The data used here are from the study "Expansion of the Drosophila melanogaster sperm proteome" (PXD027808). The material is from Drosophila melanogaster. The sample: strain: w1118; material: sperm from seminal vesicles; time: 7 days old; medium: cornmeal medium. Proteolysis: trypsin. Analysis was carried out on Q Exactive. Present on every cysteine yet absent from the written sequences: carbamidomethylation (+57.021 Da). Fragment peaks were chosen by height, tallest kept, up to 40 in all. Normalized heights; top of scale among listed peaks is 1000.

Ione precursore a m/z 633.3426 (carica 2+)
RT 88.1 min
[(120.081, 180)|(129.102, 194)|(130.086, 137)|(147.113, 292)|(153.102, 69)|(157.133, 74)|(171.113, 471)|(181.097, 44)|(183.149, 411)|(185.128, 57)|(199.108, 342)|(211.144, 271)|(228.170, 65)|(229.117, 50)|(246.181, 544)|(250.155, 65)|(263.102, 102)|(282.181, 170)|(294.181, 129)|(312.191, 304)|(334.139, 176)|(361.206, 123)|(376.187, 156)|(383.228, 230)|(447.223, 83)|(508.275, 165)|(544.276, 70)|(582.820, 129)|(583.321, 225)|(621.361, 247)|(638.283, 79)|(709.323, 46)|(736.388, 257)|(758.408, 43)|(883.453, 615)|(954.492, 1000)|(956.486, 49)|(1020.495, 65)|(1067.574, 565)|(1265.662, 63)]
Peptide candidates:
1) TPLAFDLFDVK (0.99)
Modified residues: none
Molecular formula: C61H92N12O17
Monoisotopic mass: 1264.6703 Da
Error: +0.2 ppm
Intensity explained: 93%
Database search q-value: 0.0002
Protein's organism: Drosophila melanogaster
Residues whose order the peaks leave open: none
Fragment assignments: 120.081 immonium F, 129.102 y1-18, 130.086 y1-17, 147.113 y1, 157.133 internal LA-28, 171.113 a2, 181.097 b2-18, 183.149 internal PL-28, 185.128 internal LA, 199.108 b2, 211.144 internal PL, 228.170 y2-18, 229.117 internal DL, 246.181 y2, 263.102 internal FD, 282.181 internal PLA, 294.181 b3-18, 312.191 b3, 334.139 internal AFD, 361.206 y3, 376.187 internal FDL, 383.228 b4, 447.223 internal LAFD, 508.275 y4, 544.276 internal PLAFD, 582.820 y10^2+, 621.361 y5, 736.388 y6, 758.408 b7, 883.453 y7, 954.492 y8, 1020.495 b9, 1067.574 y9